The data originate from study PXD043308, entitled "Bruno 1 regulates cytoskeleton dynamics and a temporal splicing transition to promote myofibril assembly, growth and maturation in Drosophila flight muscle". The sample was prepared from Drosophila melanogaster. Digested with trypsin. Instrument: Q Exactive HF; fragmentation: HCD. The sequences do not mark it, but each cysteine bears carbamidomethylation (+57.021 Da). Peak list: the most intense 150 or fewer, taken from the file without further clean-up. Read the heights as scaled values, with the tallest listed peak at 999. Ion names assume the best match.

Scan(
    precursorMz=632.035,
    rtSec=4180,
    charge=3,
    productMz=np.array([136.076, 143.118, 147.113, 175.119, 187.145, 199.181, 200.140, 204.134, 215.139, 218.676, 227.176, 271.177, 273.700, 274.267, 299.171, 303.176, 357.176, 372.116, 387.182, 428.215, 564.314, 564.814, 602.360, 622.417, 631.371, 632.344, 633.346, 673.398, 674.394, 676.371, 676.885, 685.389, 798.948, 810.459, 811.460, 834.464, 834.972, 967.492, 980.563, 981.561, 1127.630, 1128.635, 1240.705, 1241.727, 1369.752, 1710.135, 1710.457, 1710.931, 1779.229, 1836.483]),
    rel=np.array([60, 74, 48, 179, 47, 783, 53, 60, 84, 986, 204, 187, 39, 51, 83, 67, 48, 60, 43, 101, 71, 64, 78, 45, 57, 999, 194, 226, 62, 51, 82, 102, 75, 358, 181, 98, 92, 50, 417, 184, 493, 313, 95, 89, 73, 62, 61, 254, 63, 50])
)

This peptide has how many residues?
Length: 18 residues.

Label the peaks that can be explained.
175.12 y1+ +R | 303.18 y2+ +Q | 602.36 y5+ +SLV | 673.40 y6+ +A | 810.46 y7+ +H | 980.56 y9+ +GL | 1127.63 y10+ +F | 564.31 y10++ | 1240.71 y11+ +I | 1369.75 y12+ +E | 685.39 y12++ | 798.95 y15++ +GGI | 834.46 y16++ +A | 227.18 b2+ +II | 676.37 y12-H2O++ | 199.18 a2+ | 299.17 int(IAGG) | 357.18 int(GGIE) | 564.81 y10++ iso1 | 811.46 y7+ iso1 | 834.97 y16++ iso1 | 981.56 y9+ iso1 | 1128.64 y10+ iso1

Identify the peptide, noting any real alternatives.
IIAGGIEIFGLHASLVQR
ID confidence: 99%